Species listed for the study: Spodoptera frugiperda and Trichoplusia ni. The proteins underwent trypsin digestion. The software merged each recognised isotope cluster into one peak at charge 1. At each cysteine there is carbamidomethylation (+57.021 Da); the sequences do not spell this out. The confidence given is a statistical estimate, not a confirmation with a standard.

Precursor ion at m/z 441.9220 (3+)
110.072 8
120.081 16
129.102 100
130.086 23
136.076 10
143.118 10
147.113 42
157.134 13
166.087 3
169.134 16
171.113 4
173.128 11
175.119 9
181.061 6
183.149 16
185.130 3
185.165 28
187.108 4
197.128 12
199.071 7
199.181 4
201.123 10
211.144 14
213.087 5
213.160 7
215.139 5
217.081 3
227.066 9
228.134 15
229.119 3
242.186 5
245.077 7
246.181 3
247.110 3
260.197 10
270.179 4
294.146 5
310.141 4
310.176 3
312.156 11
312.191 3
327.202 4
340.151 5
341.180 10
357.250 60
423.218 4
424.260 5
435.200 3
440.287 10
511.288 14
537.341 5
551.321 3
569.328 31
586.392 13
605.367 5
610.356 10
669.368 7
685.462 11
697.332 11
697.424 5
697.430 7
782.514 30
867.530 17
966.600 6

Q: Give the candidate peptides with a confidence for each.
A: EDIVGLKPDPLK, probability 99%

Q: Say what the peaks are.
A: 147.113: y1+ | 260.197: y2+ | 357.250: y3+ | 569.328: y5+ | 697.424: y6+ | 867.530: y8+ | 966.600: y9+ | 245.077: b2+ | 129.102: y1-H2O+ | 130.086: y1-NH3+ | 242.186: y2-H2O+ | 551.321: y5-H2O+ | 227.066: b2-H2O+ | 340.151: b3-H2O+ | 217.081: a2+ | 270.179: internal-IVG | 310.141: internal-PDP | 341.180: internal-KPD

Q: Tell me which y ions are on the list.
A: y1, y2, y3, y5, y6, y8 and y9.

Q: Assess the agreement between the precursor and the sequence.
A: Calculated m/z: 441.9221; error: -0.3 ppm.